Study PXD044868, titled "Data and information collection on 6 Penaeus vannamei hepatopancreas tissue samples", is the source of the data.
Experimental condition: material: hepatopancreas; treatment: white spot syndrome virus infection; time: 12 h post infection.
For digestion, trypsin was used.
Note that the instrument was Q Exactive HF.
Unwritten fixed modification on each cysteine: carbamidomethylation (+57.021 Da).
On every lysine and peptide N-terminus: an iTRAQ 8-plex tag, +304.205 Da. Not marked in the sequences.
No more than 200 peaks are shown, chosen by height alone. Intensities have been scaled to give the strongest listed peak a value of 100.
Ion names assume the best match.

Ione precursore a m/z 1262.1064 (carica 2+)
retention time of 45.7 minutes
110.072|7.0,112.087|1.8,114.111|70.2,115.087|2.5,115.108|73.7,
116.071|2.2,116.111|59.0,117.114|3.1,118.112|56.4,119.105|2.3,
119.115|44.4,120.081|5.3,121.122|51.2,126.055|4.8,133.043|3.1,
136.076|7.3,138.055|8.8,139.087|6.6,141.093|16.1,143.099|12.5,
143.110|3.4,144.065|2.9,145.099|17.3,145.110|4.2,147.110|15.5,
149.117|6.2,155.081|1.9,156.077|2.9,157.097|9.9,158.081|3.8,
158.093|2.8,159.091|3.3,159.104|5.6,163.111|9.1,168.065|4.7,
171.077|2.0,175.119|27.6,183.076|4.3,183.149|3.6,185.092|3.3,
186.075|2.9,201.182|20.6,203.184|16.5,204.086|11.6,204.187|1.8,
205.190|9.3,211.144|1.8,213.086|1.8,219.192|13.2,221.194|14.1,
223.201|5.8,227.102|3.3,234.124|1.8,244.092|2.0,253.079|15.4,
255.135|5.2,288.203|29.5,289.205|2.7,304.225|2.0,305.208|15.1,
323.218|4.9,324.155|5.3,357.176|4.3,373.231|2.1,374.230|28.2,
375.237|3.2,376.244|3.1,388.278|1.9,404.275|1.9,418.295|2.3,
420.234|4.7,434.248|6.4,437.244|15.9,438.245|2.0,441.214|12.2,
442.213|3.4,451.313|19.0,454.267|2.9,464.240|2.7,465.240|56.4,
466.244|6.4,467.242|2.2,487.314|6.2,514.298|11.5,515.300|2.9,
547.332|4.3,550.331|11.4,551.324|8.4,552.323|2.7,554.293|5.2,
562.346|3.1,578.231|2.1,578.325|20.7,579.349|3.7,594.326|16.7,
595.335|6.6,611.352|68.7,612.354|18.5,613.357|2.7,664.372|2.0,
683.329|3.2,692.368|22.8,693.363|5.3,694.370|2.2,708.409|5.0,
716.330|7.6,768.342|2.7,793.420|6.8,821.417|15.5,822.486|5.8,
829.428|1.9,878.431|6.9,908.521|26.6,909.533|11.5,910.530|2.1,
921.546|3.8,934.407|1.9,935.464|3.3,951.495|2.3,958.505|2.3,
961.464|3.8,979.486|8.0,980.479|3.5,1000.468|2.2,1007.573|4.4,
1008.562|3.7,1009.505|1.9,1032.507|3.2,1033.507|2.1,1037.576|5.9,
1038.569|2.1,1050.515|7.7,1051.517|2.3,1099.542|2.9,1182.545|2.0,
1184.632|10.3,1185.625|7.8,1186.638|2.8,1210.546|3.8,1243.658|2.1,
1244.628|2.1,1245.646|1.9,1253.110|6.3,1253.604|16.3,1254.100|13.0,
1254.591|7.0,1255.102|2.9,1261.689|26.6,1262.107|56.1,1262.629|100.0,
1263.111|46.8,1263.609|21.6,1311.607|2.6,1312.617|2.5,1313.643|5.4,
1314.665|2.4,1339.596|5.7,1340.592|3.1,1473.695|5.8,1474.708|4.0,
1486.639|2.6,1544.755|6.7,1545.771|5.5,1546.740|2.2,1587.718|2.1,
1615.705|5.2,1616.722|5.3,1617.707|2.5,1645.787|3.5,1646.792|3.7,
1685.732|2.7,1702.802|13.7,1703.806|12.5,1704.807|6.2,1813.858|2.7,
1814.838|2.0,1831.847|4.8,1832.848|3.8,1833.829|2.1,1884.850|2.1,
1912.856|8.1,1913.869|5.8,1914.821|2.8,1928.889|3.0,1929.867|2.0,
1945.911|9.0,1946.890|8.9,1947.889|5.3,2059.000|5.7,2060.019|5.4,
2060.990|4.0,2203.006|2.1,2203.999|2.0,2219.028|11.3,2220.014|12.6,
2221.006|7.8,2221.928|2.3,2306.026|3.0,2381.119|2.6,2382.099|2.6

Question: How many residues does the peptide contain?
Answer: 19 amino acid residues.

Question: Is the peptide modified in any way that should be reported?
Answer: Modifications to report: none.

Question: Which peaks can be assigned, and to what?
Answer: 115.108 [reporter]; 114.111 [reporter]; 611.352 [y5]; 116.111 [reporter]; 465.240 [b1]; 118.112 [reporter]; 1262.107 [parent^2]; 121.122 [reporter]; 119.115 [reporter]; 288.203 [y2]; 175.119 [y1]; 908.521 [y8]; 692.368 [b3]; 578.325 [b2]; 612.354 [y5 M+1]; 594.326 [y5-NH3]; 1253.604 [parent-NH3^2]; 437.244 [a1]; 821.417 [b4]; 1702.802 [y15]; 1254.100 [parent-NH3^2 M+1]; 2220.014 [b17-NH3 M+1]; 1703.806 [y15 M+1]; 514.298 [y4]; 909.533 [y8 M+1]; 550.331 [a2]; 2219.028 [b17-NH3]; 1184.632 [y10]; 157.097 [int(SP-CO)]; 1945.911 [y17]; 1912.856 [b14]; 979.486 [b6]; 2221.006 [b17-NH3 M+2]; 1185.625 [y10 M+1]; 1050.515 [b7]; 1254.591 [parent-NH3^2 M+2]; 878.431 [b5]; 793.420 [a4]; 1544.755 [y13]; 595.335 [y5-NH3 M+1]; 466.244 [b1 M+1]; 1253.110 [parent-H2O^2]; 1704.807 [y15 M+2]; 1037.576 [y9]; 1473.695 [y12]; 1913.869 [b14 M+1]; 2059.000 [y18]; 1339.596 [b9]; 1545.771 [y13 M+1]; 2060.019 [y18 M+1]; 1616.722 [b11 M+1]; 324.155 [int(PPE)]; 1615.705 [b11]; 1831.847 [y16]; 357.176 [int(INE)]; 1474.708 [y12 M+1]; 1832.848 [y16 M+1]; 961.464 [b6-H2O]; 1210.546 [b8]; 1646.792 [y14 M+1]; 183.149 [int(PL-CO)]; 1645.787 [y14]; 185.092 [int(SP)]; 227.102 [int(PE)]; 1032.507 [b7-H2O]; 133.043 [immonium C(cam)]; 117.114 [reporter]; 1340.592 [b9 M+1]; 1928.889 [y17-NH3]; 1255.102 [parent-NH3^2 M+3]; 515.300 [y4 M+1]; 1186.638 [y10 M+2]; 158.093 [y1-NH3]; 613.357 [y5 M+2]; 1685.732 [b12-NH3]; 289.205 [y2 M+1]; 1813.858 [y16-H2O]; 1486.639 [b10]; 1051.517 [b7 M+1]; 119.105 [reporter]; 910.530 [y8 M+2]; 1033.507 [b7-H2O M+1]; 244.092 [int(NE)]; 438.245 [a1 M+1]; 664.372 [a3]; 1814.838 [y16-NH3]; 112.087 [immonium R-NH3]; 211.144 [int(PL)]

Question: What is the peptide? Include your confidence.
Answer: CINEGTACEFESPLPPEIR (99%)

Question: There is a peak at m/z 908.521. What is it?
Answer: Ion y8 is the peak at m/z 908.521: the last 8 residues (SPLPPEIR), charge 1+.

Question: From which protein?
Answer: Protein spaetzle (C7M84_008914, A0A3R7QAA5), residues 323 to 341.

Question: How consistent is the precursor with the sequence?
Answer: Compared with the calculated m/z (1262.1117), the error amounts to -4.2 ppm.

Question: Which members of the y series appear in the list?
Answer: y1, y2, y4, y5, y8, y9, y10, y12, y13, y14, y15, y16, y17 and y18.